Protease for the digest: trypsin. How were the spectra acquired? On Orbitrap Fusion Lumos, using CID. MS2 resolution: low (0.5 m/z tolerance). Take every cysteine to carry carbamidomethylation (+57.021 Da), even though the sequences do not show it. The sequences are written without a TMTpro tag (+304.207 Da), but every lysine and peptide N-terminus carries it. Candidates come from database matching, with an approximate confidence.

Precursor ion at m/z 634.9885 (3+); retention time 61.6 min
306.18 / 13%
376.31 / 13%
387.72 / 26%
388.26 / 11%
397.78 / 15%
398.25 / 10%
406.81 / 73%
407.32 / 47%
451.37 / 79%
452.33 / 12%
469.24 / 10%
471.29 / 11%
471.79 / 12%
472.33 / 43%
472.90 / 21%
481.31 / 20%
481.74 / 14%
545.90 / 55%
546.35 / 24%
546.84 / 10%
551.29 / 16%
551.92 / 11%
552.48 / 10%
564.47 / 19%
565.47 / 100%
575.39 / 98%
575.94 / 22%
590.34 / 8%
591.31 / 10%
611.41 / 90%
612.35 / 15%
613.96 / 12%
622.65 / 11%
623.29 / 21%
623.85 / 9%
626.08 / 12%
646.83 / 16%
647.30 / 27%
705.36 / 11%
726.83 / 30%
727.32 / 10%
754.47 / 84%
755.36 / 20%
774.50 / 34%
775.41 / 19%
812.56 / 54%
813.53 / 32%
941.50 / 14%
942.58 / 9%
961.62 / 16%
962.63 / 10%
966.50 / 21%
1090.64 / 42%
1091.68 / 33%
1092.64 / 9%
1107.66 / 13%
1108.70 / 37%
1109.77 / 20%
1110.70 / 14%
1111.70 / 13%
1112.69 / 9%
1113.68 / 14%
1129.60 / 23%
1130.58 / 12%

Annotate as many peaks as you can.
306.18 y2²⁺ | 387.72 y3²⁺ | 451.37 y1 | 452.33 y1+i | 469.24 y4²⁺ | 565.47 b8²⁺ | 575.39 y6²⁺ | 591.31 b4 | 611.41 y2 | 612.35 y2+i | 646.83 b9²⁺ | 726.83 b10²⁺ | 754.47 b5 | 755.36 b5+i | 774.50 y3 | 775.41 y3+i | 966.50 b7 | 1129.60 b8 | 1130.58 b8+i

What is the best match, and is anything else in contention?
SAAGYPDYYCK (firm, 99%)